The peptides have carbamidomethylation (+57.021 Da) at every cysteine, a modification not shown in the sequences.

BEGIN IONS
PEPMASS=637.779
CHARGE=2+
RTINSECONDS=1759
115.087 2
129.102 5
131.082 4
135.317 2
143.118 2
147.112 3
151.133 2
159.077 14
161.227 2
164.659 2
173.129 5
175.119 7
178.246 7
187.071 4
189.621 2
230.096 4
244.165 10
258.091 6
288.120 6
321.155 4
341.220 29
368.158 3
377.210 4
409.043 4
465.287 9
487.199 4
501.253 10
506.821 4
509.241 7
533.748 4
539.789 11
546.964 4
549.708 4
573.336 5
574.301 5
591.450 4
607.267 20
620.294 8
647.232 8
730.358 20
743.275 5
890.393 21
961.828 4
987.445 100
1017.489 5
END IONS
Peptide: TGEPCTQCPPK (99%)
Chemical formula: C51H83N15O19S2 | Monoisotopic mass: 1273.5431 Da | Explained intensity: 63% | Bond coverage: 8 of 10 | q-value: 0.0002 | From protein: SCP domain-containing protein (g.14591, A0A1B6GJA4)
Peak labels: 147.112 [y1] | 244.165 [y2] | 341.220 [y3] | 501.253 [y4] | 730.358 [y6] | 890.393 [y7] | 987.445 [y8] | 159.077 [b2] | 288.120 [b3] | 129.102 [y1-H2O] | 131.082 [a2] | 187.071 [GE internal] | 230.096 [PC-CO internal] | 258.091 [PC internal] | 487.199 [PCTQ internal] | 647.232 [PCTQC internal]

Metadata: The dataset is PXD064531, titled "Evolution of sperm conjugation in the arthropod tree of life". Conditions of this sample: organism: Cuerna striata; material: spermatostyles (pooled from several males); extract: SDS-PAGE gel slice, in-gel tryptic digest; fraction: gel slice 3. Proteins were digested with trypsin. Spectrometer: Orbitrap Fusion Lumos.